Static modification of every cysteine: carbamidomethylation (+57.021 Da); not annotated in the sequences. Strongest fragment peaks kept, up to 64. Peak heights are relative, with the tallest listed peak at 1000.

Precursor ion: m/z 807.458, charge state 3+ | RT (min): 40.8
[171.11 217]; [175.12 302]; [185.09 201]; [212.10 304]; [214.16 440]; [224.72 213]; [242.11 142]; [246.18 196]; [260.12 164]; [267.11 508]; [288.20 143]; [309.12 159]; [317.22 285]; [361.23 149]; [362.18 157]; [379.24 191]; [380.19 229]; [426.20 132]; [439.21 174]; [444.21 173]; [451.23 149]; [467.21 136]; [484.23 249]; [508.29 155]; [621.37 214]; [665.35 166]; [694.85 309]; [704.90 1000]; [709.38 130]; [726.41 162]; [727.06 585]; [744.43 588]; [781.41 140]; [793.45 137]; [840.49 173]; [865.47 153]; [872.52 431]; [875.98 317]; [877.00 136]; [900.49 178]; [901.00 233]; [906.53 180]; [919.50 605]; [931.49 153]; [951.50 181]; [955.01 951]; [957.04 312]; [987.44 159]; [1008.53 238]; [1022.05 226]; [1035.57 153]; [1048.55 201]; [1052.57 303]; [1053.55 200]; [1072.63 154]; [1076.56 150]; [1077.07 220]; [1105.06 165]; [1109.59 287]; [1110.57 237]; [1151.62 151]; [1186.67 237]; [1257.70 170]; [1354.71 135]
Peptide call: KIHEIATIEQANSIKGQLEAVK
ID confidence: almost certain, 99%
Could also be: none
Elemental formula: C106H182N30O34
Monoisotopic mass: 2419.3435 Da
Backbone bonds with an ion: 15 of 21
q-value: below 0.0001
Species: Streptomyces peucetius
Neutral mass: 2419.352 Da
Annotation:
246.18: y2
317.22: y3
361.23: b3-H2O
362.18: int(IHE-H2O)
379.24: b3
380.19: int(IHE)
451.23: int(HEIA)
508.29: b4
621.37: b5
709.38: b13-H2O^2+
726.41: y7-H2O
727.06: y20^3+
744.43: y7
793.45: b7
872.52: y8
900.49: y17^2+
901.00: y17^2+ M+1
906.53: b8
931.49: b17^2+
957.04: y18^2+
1035.57: b9
1052.57: b19^2+
1072.63: y10
1186.67: y11
1257.70: y12

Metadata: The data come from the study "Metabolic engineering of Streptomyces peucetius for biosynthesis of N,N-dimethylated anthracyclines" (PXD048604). Material from Streptomyces peucetius subsp. caesius was analysed. The enzyme used for digestion was trypsin. The instrument in this experiment was Q Exactive HF; ions were fragmented by HCD.